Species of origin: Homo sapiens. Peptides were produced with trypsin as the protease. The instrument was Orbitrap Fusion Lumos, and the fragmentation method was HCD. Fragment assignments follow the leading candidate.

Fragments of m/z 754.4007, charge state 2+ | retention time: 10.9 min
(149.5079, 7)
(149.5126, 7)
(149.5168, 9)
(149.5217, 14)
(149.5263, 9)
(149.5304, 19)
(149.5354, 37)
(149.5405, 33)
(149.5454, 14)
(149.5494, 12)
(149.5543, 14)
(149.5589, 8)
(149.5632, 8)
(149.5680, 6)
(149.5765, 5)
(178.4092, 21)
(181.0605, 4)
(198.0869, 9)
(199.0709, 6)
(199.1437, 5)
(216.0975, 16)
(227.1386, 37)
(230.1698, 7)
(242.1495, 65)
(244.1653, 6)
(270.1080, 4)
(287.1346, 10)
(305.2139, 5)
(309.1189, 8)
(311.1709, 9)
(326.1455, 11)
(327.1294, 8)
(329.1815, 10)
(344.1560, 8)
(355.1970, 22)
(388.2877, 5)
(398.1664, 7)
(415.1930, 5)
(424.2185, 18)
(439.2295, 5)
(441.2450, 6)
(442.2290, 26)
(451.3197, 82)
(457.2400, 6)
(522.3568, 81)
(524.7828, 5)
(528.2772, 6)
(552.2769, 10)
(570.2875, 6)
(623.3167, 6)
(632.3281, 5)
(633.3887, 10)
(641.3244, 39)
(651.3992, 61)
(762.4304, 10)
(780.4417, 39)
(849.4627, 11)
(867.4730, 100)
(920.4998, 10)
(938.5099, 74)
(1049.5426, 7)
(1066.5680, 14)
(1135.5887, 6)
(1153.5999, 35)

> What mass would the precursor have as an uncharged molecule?
1506.787 Da, which is the difference m/z − 1.00728 multiplied by 2.

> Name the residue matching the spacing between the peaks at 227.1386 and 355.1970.
Observed difference: 128.0584. Matching residue: glutamine (Q). Residue mass: 128.0586.

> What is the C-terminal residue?
Lysine, i.e. K.

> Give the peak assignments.
451.3197: y1, 522.3568: y2, 651.3992: y3, 780.4417: y4, 867.4730: y5, 938.5099: y6, 1066.5680: y7, 1153.5999: y8, 227.1386: b2, 355.1970: b3, 442.2290: b4, 570.2875: b5, 641.3244: b6, 633.3887: y3-18, 762.4304: y4-18, 849.4627: y5-18, 920.4998: y6-18, 1049.5426: y7-17, 524.7828: y7-18^2, 1135.5887: y8-18, 632.3281: y9-18^2, 424.2185: b4-18, 552.2769: b5-18, 623.3167: b6-18, 199.1437: a2, 198.0869: int QS-18, 216.0975: int QS, 242.1495: int LQ, 287.1346: int SQA, 311.1709: int LQS-18, 326.1455: int QSQ-18, 329.1815: int LQS, 344.1560: int QSQ, 415.1930: int QSQA, 457.2400: int LQSQ, 305.2139: cleaved tag

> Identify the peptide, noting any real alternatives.
1. (+42.01)-ALQSQASEEAK(+304.21): 99%

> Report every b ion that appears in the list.
b2, b3, b4, b5 and b6.